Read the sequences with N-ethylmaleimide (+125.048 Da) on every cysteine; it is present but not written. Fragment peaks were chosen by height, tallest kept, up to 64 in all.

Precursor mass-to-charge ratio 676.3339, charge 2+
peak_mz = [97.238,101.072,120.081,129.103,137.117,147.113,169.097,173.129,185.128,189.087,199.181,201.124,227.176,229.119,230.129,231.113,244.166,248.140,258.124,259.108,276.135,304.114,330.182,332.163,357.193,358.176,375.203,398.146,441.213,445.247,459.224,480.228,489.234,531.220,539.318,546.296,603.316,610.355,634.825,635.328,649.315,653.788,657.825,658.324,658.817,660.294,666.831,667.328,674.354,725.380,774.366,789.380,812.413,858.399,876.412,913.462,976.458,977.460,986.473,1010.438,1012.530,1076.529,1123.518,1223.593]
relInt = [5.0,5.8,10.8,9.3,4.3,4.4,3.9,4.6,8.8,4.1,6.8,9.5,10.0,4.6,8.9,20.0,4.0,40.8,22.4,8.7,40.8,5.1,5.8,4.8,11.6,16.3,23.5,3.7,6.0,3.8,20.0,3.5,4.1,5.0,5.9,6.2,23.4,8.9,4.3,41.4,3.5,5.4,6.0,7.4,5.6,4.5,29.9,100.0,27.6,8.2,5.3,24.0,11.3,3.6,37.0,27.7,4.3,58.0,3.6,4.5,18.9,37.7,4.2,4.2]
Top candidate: QFVTSDAGTIM(ox)R(+10) - 0.99
Modified residues: oxidation on M11 and a heavy SILAC label on R12; Chemical formula: C50[13C]6H92N12[15N]4O20S; Theoretical neutral mass: 1350.6477 Da; Precursor mass error: +4.1 ppm; Matched intensity: 74%; Bonds covered: 11 of 11; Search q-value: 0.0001; From protein: T-complex protein 1 subunit theta (CCT8, Q7K3J0); Protein positions: 63-74; Measured neutral mass: 1350.653 Da
Peak annotations: 101.072 = a1, 120.081 = Imm-F, 173.129 = VT-28 internal, 185.128 = y1, 189.087 = TS internal, 201.124 = VT internal, 248.140 = a2, 258.124 = b2-18, 259.108 = b2-17, 276.135 = b2, 304.114 = TSD internal, 332.163 = y2, 357.193 = b3-18, 358.176 = b3-17, 375.203 = b3, 445.247 = y3, 459.224 = b4-17, 480.228 = y9-18^2, 489.234 = y9^2, 539.318 = y5-64, 546.296 = y4, 603.316 = y5, 610.355 = y6-64, 660.294 = b6-18, 667.328 = precursor-18^2, 674.354 = y6, 725.380 = y7-64, 789.380 = y7, 812.413 = y8-64, 858.399 = y8-18, 876.412 = y8, 913.462 = y9-64, 977.460 = y9, 1012.530 = y10-64, 1076.529 = y10, 1223.593 = y11

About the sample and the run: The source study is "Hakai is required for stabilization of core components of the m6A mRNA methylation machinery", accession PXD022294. Sample origin: Drosophila melanogaster. Recorded for this sample: strain: S2R+; material: cells; silac mix: Hakai knockdown (heavy) vs lacZ control knockdown (light), forward. Proteolysis: trypsin. MS/MS on Q Exactive Plus, fragmentation by HCD.